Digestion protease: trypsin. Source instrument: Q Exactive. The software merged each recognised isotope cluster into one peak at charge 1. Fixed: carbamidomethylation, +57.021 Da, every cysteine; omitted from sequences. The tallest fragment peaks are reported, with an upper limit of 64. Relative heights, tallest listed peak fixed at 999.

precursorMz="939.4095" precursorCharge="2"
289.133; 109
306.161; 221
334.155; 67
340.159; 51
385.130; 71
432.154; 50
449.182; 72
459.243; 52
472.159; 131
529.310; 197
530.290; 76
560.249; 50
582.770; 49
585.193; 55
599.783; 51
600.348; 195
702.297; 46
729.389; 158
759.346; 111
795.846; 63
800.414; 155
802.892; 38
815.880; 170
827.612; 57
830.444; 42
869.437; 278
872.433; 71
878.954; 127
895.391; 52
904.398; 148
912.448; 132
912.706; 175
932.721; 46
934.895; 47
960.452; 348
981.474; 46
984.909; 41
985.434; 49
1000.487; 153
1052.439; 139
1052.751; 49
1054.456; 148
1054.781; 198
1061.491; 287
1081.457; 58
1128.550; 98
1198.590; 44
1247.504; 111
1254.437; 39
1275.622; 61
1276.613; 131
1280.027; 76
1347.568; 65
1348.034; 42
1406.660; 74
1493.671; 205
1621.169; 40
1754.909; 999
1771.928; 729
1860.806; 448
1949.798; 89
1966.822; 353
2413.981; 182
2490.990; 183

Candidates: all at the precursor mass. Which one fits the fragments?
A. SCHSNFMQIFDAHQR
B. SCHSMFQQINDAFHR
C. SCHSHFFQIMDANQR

The answer is B. b and y ions matched in the spectrum: 5 for A, 13 for B and 5 for C.

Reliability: 0.99
Peak identities:
1493.671,y12
815.880,y13(2+)
1000.487,y8
472.159,b4
759.346,y6
1128.550,y9
530.290,y4
1406.660,y11
385.130,b3
872.433,y7
1275.622,y10
585.193,b5-H2O
459.243,y3
560.249,b9(2+)